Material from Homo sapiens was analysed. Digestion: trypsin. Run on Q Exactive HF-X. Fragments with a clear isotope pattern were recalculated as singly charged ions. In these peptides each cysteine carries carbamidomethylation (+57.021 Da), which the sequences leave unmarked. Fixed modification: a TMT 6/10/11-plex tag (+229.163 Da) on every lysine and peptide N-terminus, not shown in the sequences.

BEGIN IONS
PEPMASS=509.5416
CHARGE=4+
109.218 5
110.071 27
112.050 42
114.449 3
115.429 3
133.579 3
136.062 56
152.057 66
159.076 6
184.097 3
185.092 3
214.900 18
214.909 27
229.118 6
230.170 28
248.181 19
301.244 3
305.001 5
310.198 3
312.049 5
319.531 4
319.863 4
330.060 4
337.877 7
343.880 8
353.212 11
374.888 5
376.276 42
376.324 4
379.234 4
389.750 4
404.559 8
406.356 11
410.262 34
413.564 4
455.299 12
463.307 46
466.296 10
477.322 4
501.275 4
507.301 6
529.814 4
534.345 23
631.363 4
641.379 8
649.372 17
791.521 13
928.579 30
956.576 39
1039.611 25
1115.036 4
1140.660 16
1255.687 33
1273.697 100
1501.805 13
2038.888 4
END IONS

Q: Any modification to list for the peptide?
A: Negative.

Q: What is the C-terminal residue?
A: Residue: lysine (K).

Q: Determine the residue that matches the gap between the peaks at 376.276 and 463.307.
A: Measured gap 87.031 versus residue mass 87.032: a match to serine (S).

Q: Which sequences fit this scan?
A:
1. TMKHTTDLDASK	0.99

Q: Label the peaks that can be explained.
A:
- y1, 376.276
- y2, 463.307
- y3, 534.345
- y4, 649.372
- b3(2+), 410.262
- b4, 956.576
- b4(3+), 319.531
- b5(3+), 353.212
- b7, 1273.697
- b9, 1501.805
- b9(3+), 501.275
- y4-18, 631.363
- b5-18, 1039.611
- b6-18, 1140.660
- b7-18, 1255.687
- a3, 791.521
- a4, 928.579
- internal-AS, 159.076
- internal-DL, 229.118
- immonium H, 110.071
- tag ion, 230.170
- b4(3+) 13C, 319.863

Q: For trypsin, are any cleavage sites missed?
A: Number missed: 1, directly after K3.